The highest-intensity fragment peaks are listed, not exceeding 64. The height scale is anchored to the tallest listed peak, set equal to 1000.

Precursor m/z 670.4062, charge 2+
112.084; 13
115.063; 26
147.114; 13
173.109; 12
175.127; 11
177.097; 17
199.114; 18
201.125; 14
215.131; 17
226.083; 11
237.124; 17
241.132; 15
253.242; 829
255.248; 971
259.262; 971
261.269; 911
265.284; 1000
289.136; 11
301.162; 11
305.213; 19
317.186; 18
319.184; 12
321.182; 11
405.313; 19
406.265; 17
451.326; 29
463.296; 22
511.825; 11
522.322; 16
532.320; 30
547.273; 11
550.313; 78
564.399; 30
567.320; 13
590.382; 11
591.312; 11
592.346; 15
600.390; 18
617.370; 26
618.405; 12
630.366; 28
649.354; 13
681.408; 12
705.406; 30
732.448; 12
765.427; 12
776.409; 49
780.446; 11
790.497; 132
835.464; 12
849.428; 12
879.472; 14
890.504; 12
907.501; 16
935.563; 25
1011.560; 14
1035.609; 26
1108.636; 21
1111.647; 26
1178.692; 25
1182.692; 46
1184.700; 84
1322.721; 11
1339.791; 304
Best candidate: [TMTpro]-TGSPELK[TMTpro]
Conf.: leaning, 65%
Close rivals: [TMTpro]-TGSPEIK[TMTpro] (doubtful, 25%)
Measured neutral mass: 1338.798 Da
Matched peaks, assuming the first:
112.084; 13 <unknown>
115.063; 26 <unknown>
147.114; 13 <unknown>
173.109; 12 <unknown>
175.127; 11 <unknown>
177.097; 17 <unknown>
199.114; 18 <unknown>
201.125; 14 <unknown>
215.131; 17 <unknown>
226.083; 11 <unknown>
237.124; 17 <unknown>
241.132; 15 <unknown>
253.242; 829 <unknown>
255.248; 971 <unknown>
259.262; 971 <unknown>
261.269; 911 <unknown>
265.284; 1000 <unknown>
289.136; 11 <unknown>
301.162; 11 <unknown>
305.213; 19 <whole tag>
317.186; 18 <unknown>
319.184; 12 <unknown>
321.182; 11 <unknown>
405.313; 19 <unknown>
406.265; 17 <b1+>
451.326; 29 <y1+>
463.296; 22 <unknown>
511.825; 11 <unknown>
522.322; 16 <a3+>
532.320; 30 <unknown>
547.273; 11 <unknown>
550.313; 78 <b3+>
564.399; 30 <y2+>
567.320; 13 <unknown>
590.382; 11 <unknown>
591.312; 11 <unknown>
592.346; 15 <unknown>
600.390; 18 <unknown>
617.370; 26 <unknown>
618.405; 12 <unknown>
630.366; 28 <unknown>
649.354; 13 <unknown>
681.408; 12 <unknown>
705.406; 30 <unknown>
732.448; 12 <unknown>
765.427; 12 <unknown>
776.409; 49 <b5+>
780.446; 11 <unknown>
790.497; 132 <y4+>
835.464; 12 <unknown>
849.428; 12 <unknown>
879.472; 14 <unknown>
890.504; 12 <unknown>
907.501; 16 <unknown>
935.563; 25 <unknown>
1011.560; 14 <unknown>
1035.609; 26 <unknown>
1108.636; 21 <unknown>
1111.647; 26 <unknown>
1178.692; 25 <unknown>
1182.692; 46 <unknown>
1184.700; 84 <unknown>
1322.721; 11 <unknown>
1339.791; 304 <unknown>

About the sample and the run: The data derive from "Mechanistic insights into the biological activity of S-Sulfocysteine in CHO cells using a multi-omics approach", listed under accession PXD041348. Origin (species): Cricetulus griseus. Sample conditions: run type: fraction series; strain: CHO-K1 GS; material: cells; extract: tryptic peptides, high pH reversed-phase fraction; fraction: fraction 3. Protein cleavage by trypsin. Measured on timsTOF Pro.